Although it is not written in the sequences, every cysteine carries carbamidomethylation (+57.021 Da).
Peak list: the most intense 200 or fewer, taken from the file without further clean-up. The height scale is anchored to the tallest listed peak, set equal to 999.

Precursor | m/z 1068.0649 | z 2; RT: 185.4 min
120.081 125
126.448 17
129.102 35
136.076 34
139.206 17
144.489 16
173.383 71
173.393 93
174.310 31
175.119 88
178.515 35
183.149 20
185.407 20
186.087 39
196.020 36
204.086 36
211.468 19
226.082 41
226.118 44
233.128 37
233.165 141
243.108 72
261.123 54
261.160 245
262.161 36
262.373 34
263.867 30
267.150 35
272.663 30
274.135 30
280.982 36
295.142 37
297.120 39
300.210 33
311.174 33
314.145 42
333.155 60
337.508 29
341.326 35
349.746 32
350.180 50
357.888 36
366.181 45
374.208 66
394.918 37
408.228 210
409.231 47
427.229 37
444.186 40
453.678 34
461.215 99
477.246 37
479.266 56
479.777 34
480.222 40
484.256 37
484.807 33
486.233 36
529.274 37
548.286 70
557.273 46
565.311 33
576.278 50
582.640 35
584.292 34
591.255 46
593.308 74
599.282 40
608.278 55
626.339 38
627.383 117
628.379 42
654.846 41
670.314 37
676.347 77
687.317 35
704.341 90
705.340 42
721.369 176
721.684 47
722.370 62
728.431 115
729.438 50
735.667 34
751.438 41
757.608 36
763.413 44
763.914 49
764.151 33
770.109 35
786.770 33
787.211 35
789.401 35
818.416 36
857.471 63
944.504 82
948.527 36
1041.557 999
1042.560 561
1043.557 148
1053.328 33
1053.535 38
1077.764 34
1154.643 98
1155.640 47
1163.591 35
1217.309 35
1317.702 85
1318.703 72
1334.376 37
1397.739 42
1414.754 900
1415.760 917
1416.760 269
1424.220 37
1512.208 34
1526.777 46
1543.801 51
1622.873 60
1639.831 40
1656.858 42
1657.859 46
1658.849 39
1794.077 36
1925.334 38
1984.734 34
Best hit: IFFANQPYLPSETPELLR - almost certain, 99%
Modified residues: none | Monoisotopic mass: 2134.1099 Da | Matched intensity: 71% | Residues whose order the peaks leave open: I1-F2, P14-L17
Fragment matches: 1041.56 [y9]; 1415.76 [y12 iso1]; 1414.75 [y12]; 1042.56 [y9 iso1]; 1416.76 [y12 iso2]; 261.16 [b2]; 408.23 [b3]; 721.37 [b6]; 1043.56 [y9 iso2]; 233.17 [a2]; 120.08 [imm F]; 627.38 [y5]; 728.43 [y6]; 461.22 [int FANQ]; 1154.64 [y10]; 704.34 [b6-NH3]; 175.12 [y1]; 1317.70 [y11]; 944.50 [y8]; 593.31 [b5]; 243.11 [int NQ]; 1318.70 [y11 iso1]; 374.21 [int PYL]; 857.47 [y7]; 722.37 [b6 iso1]; 333.16 [int FAN]; 479.27 [b4]; 261.12 [int PY]; 576.28 [b5-NH3]; 729.44 [y6 iso1]; 1155.64 [y10 iso1]; 409.23 [b3 iso1]; 1657.86 [y14 iso1]; 366.18 [int FFA]; 226.12 [int QP]; 314.15 [int ANQ]; 1656.86 [y14]; 705.34 [b6-NH3 iso1]; 1397.74 [y12-NH3]; 480.22 [int FFAN]; 1639.83 [y14-NH3]; 1658.85 [y14 iso2]; 186.09 [int AN]; 233.13 [int PY-CO]; 295.14 [int FF]; 262.16 [b2 iso1]; 818.42 [b7]; 267.15 [int FF-CO]; 136.08 [imm Y]; 565.31 [a5]

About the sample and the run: Conditions of this sample: organism: human gut microbiota; material: fecal microbes (stool). Enzymatic digestion was performed using trypsin. MS2 spectra: HCD, acquired on Orbitrap Fusion.